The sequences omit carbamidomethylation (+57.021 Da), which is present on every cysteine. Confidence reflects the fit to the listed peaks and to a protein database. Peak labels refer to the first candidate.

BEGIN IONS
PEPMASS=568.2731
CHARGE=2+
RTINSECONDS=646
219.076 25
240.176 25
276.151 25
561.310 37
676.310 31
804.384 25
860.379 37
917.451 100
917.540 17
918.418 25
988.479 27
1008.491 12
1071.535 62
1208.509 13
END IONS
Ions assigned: 276.151 is y2; 676.310 is y5; 804.384 is y6; 917.451 is y7; 988.479 is y8; 219.076 is b2; 860.379 is b7
Assignment: M(+15.99)ALQDREEK [99%]
Calculated monoisotopic mass: 1134.5339 Da
Intensity explained: 58%
Bonds covered: 5 of 8
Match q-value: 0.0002

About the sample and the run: The proteins had been digested by trypsin.